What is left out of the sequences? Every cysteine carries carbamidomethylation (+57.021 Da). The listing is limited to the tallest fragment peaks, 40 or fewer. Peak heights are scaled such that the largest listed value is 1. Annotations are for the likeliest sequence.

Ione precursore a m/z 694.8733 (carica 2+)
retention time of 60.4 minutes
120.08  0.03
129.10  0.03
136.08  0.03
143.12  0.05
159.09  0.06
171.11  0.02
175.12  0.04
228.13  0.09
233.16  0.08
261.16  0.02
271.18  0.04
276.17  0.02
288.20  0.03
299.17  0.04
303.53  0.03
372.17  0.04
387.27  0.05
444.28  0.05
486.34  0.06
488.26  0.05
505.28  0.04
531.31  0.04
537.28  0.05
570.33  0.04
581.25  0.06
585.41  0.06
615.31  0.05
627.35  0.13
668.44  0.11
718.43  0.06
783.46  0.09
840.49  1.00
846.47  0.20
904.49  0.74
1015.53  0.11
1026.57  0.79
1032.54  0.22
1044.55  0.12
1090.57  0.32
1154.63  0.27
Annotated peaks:
a2	143.12
immonium W	159.09
b2	171.11
y1	175.12
b3	228.13
y2-NH3	271.18
y2	288.20
b4	299.17
int GAWG	372.17
y3	387.27
y4	486.34
y9-NH3 2+	537.28
y5	585.41
y8-CH4SO	840.49
y8	904.49
y9-CH4SO	1026.57
y9	1090.57
y11-CH4SO	1154.63
First choice: GIGAWGDM(ox)VVVLR (near certain, 99%)
Mods: oxidation on M8; Elemental formula: C62H101N17O17S; Precursor mass error: +2.8 ppm; Intensity explained: 70%; Bond coverage: 9 of 12; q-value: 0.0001; Organism: Chlamydomonas reinhardtii; Precursor neutral mass: 1387.732 Da; Order not fixed by the main ion series: G1-I2, G6-M8

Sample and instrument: Material from Chlamydomonas reinhardtii was analysed. Cleavage enzyme: trypsin. Data were collected on Q Exactive HF.